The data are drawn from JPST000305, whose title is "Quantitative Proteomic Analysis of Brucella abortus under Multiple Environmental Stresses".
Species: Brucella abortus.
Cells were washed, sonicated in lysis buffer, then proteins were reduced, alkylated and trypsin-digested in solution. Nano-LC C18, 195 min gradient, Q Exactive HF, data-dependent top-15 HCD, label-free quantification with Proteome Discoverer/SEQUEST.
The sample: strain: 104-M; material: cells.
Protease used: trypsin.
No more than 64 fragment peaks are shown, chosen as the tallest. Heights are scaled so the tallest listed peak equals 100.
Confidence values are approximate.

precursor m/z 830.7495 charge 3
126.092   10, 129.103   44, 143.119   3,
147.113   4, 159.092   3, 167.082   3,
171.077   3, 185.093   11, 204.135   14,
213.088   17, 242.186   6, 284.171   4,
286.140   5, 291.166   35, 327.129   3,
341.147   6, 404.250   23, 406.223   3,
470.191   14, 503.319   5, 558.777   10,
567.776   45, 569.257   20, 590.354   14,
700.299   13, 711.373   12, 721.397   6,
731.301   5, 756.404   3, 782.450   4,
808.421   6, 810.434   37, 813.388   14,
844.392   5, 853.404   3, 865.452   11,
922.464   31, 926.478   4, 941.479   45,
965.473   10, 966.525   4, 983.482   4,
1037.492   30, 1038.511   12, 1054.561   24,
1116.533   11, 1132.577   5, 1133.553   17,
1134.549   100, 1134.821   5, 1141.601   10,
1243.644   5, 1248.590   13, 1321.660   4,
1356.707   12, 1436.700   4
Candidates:
1) KLPDGAEVMLSTNPDGGSMSVISGK | secure
Error: +5.0 ppm; Matched intensity: 82%; Bonds covered: 19 of 24; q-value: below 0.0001; Protein match: Beta sliding clamp (dnaN, Q57G09); Location: 105-129; Species: Brucella abortus; Neutral mass: 2489.227 Da
Identified fragments: 129.103 y1-H2O | 147.113 y1 | 185.093 internal PD-CO | 204.135 y2 | 213.088 internal PD | 242.186 b2 | 291.166 y3 | 327.129 internal NPD | 341.147 internal PDGA | 404.250 y4 | 470.191 internal PDGAE | 503.319 y5 | 558.777 y12-H2O 2+ | 567.776 y12 2+ | 569.257 internal PDGAEV | 590.354 y6 | 711.373 b7 | 721.397 y7 | 808.421 y8 | 810.434 b8 | 813.388 b16 2+ | 865.452 y9 | 922.464 y10 | 941.479 b9 | 1037.492 y11 | 1054.561 b10 | 1116.533 y12-H2O | 1134.549 y12 | 1141.601 b11 | 1248.590 y13 | 1356.707 b13 | 1436.700 b14-NH3